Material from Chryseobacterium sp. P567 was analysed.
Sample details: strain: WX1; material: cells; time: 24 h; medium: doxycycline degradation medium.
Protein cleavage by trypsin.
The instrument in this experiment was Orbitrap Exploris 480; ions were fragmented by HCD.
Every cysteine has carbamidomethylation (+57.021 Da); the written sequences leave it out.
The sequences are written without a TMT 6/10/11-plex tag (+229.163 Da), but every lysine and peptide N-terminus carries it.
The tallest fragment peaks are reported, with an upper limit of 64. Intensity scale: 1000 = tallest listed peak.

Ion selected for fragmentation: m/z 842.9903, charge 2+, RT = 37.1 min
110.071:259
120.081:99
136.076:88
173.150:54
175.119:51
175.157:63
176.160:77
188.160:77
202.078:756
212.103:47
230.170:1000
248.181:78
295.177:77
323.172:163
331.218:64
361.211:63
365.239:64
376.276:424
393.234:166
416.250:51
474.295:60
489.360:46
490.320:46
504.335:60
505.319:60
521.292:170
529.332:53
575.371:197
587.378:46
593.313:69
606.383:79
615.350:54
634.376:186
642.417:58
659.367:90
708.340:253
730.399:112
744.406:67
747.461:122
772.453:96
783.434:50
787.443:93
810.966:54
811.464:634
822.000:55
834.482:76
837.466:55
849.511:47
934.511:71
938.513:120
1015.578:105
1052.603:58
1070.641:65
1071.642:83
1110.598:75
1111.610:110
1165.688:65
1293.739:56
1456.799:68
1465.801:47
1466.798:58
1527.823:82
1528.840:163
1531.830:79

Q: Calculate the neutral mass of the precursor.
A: 1683.966 Da, the result of (m/z minus 1.00728) times 2.

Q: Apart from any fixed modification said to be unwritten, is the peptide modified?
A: No, nothing to report.

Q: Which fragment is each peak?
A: 376.28 (y1); 504.34 (y2); 575.37 (y3); 837.47 (y5); 938.51 (y6); 393.23 (b1); 521.29 (b2); 634.38 (b3); 747.46 (b4); 1110.60 (b7); 365.24 (a1); 606.38 (a3); 834.48 (parent-NH3++); 120.08 (immonium F); 136.08 (immonium Y); 230.17 (tag ion)

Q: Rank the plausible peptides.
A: YQLLTFDAQK
Probability: 0.99
Other possibilities: none found

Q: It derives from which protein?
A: Efflux transporter outer membrane subunit (AOB46_11235, A0A0N0IWC8, Chryseobacterium indologenes), residues 187 to 196; it is shared, with other genes numbering 2.

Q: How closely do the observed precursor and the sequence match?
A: Using the theoretical m/z of 842.9874, one obtains an error of +3.5 ppm.